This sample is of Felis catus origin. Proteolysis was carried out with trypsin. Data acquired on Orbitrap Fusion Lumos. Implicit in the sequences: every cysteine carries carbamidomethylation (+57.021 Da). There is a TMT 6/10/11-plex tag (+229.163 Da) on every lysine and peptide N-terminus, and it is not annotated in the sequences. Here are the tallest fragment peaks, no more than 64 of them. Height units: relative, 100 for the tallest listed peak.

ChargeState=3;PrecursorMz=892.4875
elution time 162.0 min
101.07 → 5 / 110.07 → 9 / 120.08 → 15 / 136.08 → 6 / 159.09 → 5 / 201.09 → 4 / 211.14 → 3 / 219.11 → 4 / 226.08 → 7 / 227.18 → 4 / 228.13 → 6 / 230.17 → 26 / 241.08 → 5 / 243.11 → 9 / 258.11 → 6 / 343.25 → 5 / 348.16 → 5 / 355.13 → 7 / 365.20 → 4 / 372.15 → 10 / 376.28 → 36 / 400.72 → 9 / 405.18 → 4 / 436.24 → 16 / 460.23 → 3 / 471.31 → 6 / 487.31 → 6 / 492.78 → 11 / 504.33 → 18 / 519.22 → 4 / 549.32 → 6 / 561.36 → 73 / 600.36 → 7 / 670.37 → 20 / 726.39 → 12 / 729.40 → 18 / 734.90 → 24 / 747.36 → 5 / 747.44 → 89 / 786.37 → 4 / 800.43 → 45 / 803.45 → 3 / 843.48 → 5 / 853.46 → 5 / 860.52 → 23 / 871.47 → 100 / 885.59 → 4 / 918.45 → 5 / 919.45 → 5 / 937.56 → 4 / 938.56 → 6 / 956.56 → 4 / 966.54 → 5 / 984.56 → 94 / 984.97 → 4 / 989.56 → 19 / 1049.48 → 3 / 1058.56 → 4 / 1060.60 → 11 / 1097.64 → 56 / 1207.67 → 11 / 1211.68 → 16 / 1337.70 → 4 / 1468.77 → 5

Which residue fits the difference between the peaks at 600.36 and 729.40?
The residue matching the gap of 129.04 is glutamate (E), residue mass 129.04.

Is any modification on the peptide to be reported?
None.

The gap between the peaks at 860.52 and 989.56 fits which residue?
With a residue mass of 129.04, glutamate (E) matches the gap of 129.04.

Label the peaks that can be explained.
376.28 -> y(1), 504.33 -> y(2), 561.36 -> y(3), 747.44 -> y(4), 860.52 -> y(5), 989.56 -> y(6), 1060.60 -> y(7), 1207.67 -> y(8), 343.25 -> b(1), 471.31 -> b(2), 600.36 -> b(3), 729.40 -> b(4), 800.43 -> b(5), 871.47 -> b(6), 984.56 -> b(7), 1097.64 -> b(8), 1211.68 -> b(9), 1468.77 -> b(11), 487.31 -> y(2)-NH3, 853.46 -> b(6)-H2O, 966.54 -> b(7)-H2O, 843.48 -> a(6), 956.56 -> a(7), 201.09 -> int(EA), 219.11 -> int(FA), 227.18 -> int(LL), 228.13 -> int(LN), 243.11 -> int(NQ), 258.11 -> int(QE), 348.16 -> int(EFA), 372.15 -> int(NQE), 405.18 -> int(QEF), 519.22 -> int(NQEF), 101.07 -> imm. Q, 120.08 -> imm. F, 159.09 -> imm. W, 230.17 -> whole tag

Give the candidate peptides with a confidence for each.
LQEEAALLNQEFAEIWGQK
Certainty: 0.99

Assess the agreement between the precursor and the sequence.
theoretical_mz=892.4863; error=+1.3 ppm.

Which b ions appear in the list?
b1, b2, b3, b4, b5, b6, b7, b8, b9 and b11.

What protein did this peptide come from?
Angiotensin-converting enzyme (ACE, A0ABI7Z7Y4), residues 91 to 109.

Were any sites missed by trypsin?
Count: 0.